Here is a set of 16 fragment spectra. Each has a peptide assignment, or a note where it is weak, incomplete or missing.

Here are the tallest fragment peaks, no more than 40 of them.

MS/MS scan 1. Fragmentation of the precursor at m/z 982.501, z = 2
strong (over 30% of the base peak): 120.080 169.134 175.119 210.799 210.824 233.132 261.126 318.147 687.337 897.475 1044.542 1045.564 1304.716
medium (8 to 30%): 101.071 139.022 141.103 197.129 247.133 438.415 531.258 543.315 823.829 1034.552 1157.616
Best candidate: M[+15.9949]IGNVEFIFPLPGSGVDR (prob. 99%)
Source protein: Outer membrane protein assembly factor BamA (bamA, Q0KA24)
Peak annotations: 120.080 is imm F; 175.119 is y1; 197.129 is b2-CH4SO; 233.132 is a2; 261.126 is b2; 318.147 is b3; 531.258 is b5; 687.337 is y7; 897.475 is y9; 1044.542 is y10; 1157.616 is y11

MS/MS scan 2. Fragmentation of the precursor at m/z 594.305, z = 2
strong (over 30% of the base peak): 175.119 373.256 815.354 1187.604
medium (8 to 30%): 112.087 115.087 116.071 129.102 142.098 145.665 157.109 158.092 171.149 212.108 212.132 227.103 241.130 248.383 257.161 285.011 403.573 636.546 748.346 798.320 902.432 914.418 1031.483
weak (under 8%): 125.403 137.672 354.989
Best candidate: REVEGEDVVR (prob. 90%)
Source protein: UvrABC system protein A (uvrA2, Q0K0W6)
Peak annotations: 112.087 is imm R-NH3; 157.109 is y1-H2O; 158.092 is y1-NH3; 175.119 is y1; 257.161 is y2-NH3; 373.256 is y3; 798.320 is b7-NH3; 815.354 is b7; 914.418 is b8; 1187.604 is parent

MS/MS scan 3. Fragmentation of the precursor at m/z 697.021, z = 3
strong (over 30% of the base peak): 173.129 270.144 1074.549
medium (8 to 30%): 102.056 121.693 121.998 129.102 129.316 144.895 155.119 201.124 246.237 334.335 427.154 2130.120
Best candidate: LSSIAEEEGVPEATEMIRK (prob. 60%); something unlisted (prob. 40%)
Peak annotations: 102.056 is imm E; 129.102 is y1-H2O; 173.129 is a2; 201.124 is b2; 270.144 is b3-H2O; 1074.549 is y9

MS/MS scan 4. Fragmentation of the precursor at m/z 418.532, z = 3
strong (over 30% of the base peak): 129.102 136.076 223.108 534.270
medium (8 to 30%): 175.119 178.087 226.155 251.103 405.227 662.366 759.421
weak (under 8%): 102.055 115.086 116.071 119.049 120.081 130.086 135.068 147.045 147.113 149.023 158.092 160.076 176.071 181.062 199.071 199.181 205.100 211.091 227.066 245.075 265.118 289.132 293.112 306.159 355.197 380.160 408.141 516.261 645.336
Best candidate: SYEDPKEVMR (prob. 99%)
Source protein: Trigger factor (tig, Q0KBK5)
Peak annotations: 102.055 is imm E; 136.076 is imm Y; 158.092 is y1-NH3; 175.119 is y1; 223.108 is a2; 226.155 is internal PK; 227.066 is internal ED-H2O; 245.075 is internal ED; 251.103 is b2; 265.118 is internal YE-CO; 289.132 is y2-NH3; 293.112 is internal YE; 306.159 is y2; 355.197 is internal PKE; 405.227 is y3; 408.141 is internal YED; 516.261 is y4-H2O; 534.270 is y4; 645.336 is y5-NH3; 662.366 is y5; 759.421 is y6

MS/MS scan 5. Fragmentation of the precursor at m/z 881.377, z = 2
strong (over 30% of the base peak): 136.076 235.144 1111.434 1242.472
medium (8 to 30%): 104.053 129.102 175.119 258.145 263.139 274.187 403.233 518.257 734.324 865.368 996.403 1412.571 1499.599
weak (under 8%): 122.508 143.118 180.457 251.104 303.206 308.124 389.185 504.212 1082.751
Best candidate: VYSGLMDMMTDDEVR (prob. 99%)
Peak annotations: 104.053 is imm M; 136.076 is imm Y; 175.119 is y1; 235.144 is a2; 251.104 is internal YS; 258.145 is internal SGL; 263.139 is b2; 274.187 is y2; 308.124 is internal YSG; 389.185 is b4-H2O; 403.233 is y3; 518.257 is y4; 734.324 is y6; 865.368 is y7; 996.403 is y8; 1111.434 is y9; 1242.472 is y10; 1412.571 is y12; 1499.599 is y13

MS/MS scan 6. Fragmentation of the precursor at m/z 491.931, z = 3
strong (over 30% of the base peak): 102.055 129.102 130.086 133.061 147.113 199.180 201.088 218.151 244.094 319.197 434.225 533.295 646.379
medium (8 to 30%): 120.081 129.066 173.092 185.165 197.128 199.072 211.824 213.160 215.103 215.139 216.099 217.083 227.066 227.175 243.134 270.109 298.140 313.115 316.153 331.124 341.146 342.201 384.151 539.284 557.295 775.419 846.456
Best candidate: LIDQSAAEIVDTAK (prob. 99%)
Source protein: Small ribosomal subunit protein uS10 (rpsJ, Q0K613)
Peak annotations: 102.055 is imm E; 129.102 is y1-H2O; 130.086 is y1-NH3; 147.113 is y1; 173.092 is internal TA; 185.165 is internal IV-CO; 199.072 is internal DT-H2O; 199.180 is a2; 201.088 is internal AE; 213.160 is internal IV; 215.103 is internal VD; 215.139 is internal EI-CO; 216.099 is internal QS; 217.083 is internal DT; 218.151 is y2; 227.175 is b2; 243.134 is internal EI; 244.094 is internal DQ; 298.140 is internal VDT-H2O; 313.115 is internal DQS-H2O; 316.153 is internal VDT; 319.197 is y3; 331.124 is internal DQS; 342.201 is b3; 434.225 is y4; 533.295 is y5; 539.284 is b5-H2O; 557.295 is b5; 646.379 is y6; 775.419 is y7; 846.456 is y8

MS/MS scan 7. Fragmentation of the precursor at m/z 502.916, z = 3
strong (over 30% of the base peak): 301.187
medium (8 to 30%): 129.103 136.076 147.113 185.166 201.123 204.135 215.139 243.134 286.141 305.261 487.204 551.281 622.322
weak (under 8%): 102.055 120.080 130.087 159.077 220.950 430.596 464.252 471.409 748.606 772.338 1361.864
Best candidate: IEEDLGDIASYPGK (prob. 99%)
Source protein: Enolase (eno, Q0KCE2)
Peak annotations: 102.055 is imm E; 129.103 is y1-H2O; 130.087 is y1-NH3; 136.076 is imm Y; 147.113 is y1; 159.077 is internal AS; 204.135 is y2; 215.139 is a2; 243.134 is b2; 286.141 is internal DLG; 301.187 is y3; 464.252 is y4; 487.204 is b4; 551.281 is y5; 622.322 is y6; 772.338 is b7

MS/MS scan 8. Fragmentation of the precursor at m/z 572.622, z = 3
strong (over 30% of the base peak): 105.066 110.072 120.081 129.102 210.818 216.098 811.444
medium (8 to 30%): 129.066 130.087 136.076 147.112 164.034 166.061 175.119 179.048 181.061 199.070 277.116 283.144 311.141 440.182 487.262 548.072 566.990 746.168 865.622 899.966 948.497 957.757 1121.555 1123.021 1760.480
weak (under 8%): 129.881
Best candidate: SQYFEIHPLNPQSR (prob. 90%)
Source protein: Putative translation factor (SUA5) (H16_A1201, Q0KCC9)
Peak annotations: 110.072 is imm H; 120.081 is imm F; 136.076 is imm Y; 175.119 is y1; 199.070 is b2-NH3; 216.098 is b2; 277.116 is internal FE; 283.144 is internal YF-CO; 311.141 is internal YF; 440.182 is internal YFE; 487.262 is y4; 811.444 is y7; 948.497 is y8

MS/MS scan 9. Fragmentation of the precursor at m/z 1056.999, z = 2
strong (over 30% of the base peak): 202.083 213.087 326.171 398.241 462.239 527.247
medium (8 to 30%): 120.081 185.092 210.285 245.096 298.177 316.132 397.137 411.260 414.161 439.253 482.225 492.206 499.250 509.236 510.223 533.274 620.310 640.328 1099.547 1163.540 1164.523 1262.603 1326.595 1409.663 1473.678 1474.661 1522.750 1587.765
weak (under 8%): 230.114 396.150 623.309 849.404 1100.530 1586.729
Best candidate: SNPDIIFYGGAETQSAPM[+15.9949]AK (prob. 99%)
Source protein: ABC-type transporter, periplasmic component: HAAT family (H16_A3630, Q0K5N4)
Peak annotations: 120.081 is imm F; 185.092 is internal PD-CO; 202.083 is b2; 213.087 is internal PD; 230.114 is internal TQ; 245.096 is internal PM[+15.9949]; 316.132 is internal APM[+15.9949]; 326.171 is internal PDI; 396.150 is b4-H2O; 397.137 is b4-NH3; 398.241 is y4-CH4SO; 414.161 is b4; 439.253 is internal PDII; 462.239 is y4; 499.250 is a5; 509.236 is b5-H2O; 510.223 is b5-NH3; 527.247 is b5; 533.274 is y5; 620.310 is y6; 623.309 is b6-NH3; 640.328 is b6; 849.404 is y8; 1163.540 is y12; 1262.603 is y13-CH4SO; 1326.595 is y13; 1409.663 is y14-CH4SO; 1473.678 is y14; 1522.750 is y15-CH4SO; 1586.729 is y15

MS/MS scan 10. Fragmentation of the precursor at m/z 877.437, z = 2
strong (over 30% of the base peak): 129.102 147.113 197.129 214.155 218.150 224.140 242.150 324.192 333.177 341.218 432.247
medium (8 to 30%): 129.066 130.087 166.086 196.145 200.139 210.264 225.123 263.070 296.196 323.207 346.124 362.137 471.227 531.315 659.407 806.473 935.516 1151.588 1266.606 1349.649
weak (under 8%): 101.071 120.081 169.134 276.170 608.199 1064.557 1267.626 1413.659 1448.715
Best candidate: QLVM[+15.9949]DSEEFKVVDAK (prob. 99%)
Source protein: Polyhydroxyalkanoate synthesis repressor PhaR (phaR, Q0KBP6)
Peak annotations: 101.071 is a1; 120.081 is imm F; 129.102 is y1-H2O; 130.087 is y1-NH3; 147.113 is y1; 200.139 is y2-H2O; 214.155 is a2; 218.150 is y2; 224.140 is b2-H2O; 225.123 is b2-NH3; 242.150 is b2; 263.070 is internal M[+15.9949]D; 276.170 is internal FK; 323.207 is b3-H2O; 324.192 is b3-NH3; 333.177 is y3; 341.218 is b3; 346.124 is internal SEE; 362.137 is internal VM[+15.9949]D; 432.247 is y4; 471.227 is b4-NH3; 531.315 is y5; 659.407 is y6; 806.473 is y7; 935.516 is y8; 1064.557 is y9; 1151.588 is y10; 1266.606 is y11; 1413.659 is y12

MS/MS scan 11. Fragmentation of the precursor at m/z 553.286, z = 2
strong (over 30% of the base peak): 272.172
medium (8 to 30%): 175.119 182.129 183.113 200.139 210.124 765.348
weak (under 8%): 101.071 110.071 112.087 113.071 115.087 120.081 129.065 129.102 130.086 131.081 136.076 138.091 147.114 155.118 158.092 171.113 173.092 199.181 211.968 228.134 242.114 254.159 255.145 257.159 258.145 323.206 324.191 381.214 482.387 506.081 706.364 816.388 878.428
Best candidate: QVLGASYDPR (prob. 90%)
Source protein: Periplasmic chaperone PpiD (H16_A1499, Q0KBJ0)
Peak annotations: 101.071 is a1; 112.087 is imm R-NH3; 129.065 is internal GA; 136.076 is imm Y; 158.092 is y1-NH3; 171.113 is internal LG; 175.119 is y1; 200.139 is a2; 210.124 is b2-H2O; 228.134 is b2; 254.159 is y2-H2O; 255.145 is y2-NH3; 272.172 is y2; 323.206 is b3-H2O; 324.191 is b3-NH3; 381.214 is b4-NH3; 765.348 is y7; 816.388 is b8-H2O; 878.428 is y8

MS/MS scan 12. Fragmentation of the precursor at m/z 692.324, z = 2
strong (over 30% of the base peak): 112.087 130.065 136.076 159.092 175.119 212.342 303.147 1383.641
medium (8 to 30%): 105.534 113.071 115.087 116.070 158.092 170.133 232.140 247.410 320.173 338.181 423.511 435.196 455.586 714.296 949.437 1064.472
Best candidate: YRDSAGNTWTGR (prob. 90%)
Source protein: H-NS histone family protein (H16_B0227, Q0K4P6)
Peak annotations: 112.087 is imm R-NH3; 136.076 is imm Y; 158.092 is y1-NH3; 159.092 is imm W; 175.119 is y1; 232.140 is y2; 303.147 is b2-NH3; 320.173 is b2; 435.196 is b3; 949.437 is y9; 1064.472 is y10; 1383.641 is parent

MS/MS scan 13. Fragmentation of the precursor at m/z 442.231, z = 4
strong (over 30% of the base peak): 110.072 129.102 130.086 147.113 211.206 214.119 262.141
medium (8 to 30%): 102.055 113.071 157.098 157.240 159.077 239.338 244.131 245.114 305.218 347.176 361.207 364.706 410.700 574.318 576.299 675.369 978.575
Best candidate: HARPNPM[+15.9949]LGTTGGVVDK (prob. 90%)
Source protein: Large ribosomal subunit protein uL24 (rplX, Q0K630)
Peak annotations: 110.072 is imm H; 129.102 is y1-H2O; 130.086 is y1-NH3; 147.113 is y1; 157.098 is internal GV; 159.077 is internal GT; 214.119 is internal GGV; 244.131 is y2-H2O; 245.114 is y2-NH3; 262.141 is y2; 361.207 is y3; 410.700 is b7++; 574.318 is y6; 576.299 is b5; 675.369 is y7

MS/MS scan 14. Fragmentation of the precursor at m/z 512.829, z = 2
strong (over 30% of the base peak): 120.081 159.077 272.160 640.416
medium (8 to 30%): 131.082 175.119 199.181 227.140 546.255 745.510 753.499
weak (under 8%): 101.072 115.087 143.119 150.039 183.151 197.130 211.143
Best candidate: SALIPLAALR (prob. 90%)
Peak annotations: 131.082 is a2; 159.077 is b2; 175.119 is y1; 183.151 is internal IP-CO; 211.143 is internal IP; 272.160 is b3; 640.416 is y6; 753.499 is y7

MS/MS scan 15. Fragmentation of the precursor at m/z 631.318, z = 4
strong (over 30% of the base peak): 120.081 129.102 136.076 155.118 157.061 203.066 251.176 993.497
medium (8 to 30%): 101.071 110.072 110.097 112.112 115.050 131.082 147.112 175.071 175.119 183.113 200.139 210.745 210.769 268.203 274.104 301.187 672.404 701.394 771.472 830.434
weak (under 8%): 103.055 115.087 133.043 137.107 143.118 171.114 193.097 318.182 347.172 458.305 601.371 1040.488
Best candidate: SDAAELRTDPEGYQFAVATAKPGK (prob. 90%)
Source protein: Lipopolysaccharide export system protein LptA (lptA, Q0KEN2)
Peak annotations: 101.071 is imm Q; 120.081 is imm F; 129.102 is y1-H2O; 136.076 is imm Y; 147.112 is y1; 175.071 is a2; 203.066 is b2; 274.104 is b3; 301.187 is y3; 318.182 is internal FAV; 347.172 is internal QFA; 601.371 is y6; 672.404 is y7; 771.472 is y8

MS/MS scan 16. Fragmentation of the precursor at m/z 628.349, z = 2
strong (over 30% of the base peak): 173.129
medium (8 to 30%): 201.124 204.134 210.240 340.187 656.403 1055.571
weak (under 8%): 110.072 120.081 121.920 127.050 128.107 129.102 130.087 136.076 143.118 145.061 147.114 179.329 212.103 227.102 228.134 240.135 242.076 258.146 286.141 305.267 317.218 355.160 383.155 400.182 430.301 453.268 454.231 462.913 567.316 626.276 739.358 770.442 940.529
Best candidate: SLDGLNPELIGK (prob. 98%)
Source protein: Transcription termination/antitermination protein NusA (nusA, Q0K9B8)
Peak annotations: 129.102 is y1-H2O; 130.087 is y1-NH3; 147.114 is y1; 173.129 is a2; 201.124 is b2; 204.134 is y2; 212.103 is internal NP; 227.102 is internal PE; 228.134 is internal LN; 286.141 is internal LDG; 317.218 is y3; 340.187 is internal PEL; 355.160 is b4-H2O; 400.182 is internal DGLN; 430.301 is y4; 453.268 is internal PELI; 454.231 is internal LNPE; 656.403 is y6; 770.442 is y7; 1055.571 is y10

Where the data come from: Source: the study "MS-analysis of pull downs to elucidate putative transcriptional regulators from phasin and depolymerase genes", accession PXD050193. Species of origin: Cupriavidus necator H16. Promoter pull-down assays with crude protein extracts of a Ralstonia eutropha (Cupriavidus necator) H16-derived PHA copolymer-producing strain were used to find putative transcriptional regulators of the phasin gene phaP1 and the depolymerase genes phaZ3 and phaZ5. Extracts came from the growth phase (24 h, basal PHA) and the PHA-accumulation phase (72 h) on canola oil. The proteins underwent trypsin digestion. Tandem mass spectra were obtained on Q Exactive HF. Fragment peaks have been charge-reduced to 1+ wherever their charge could be determined.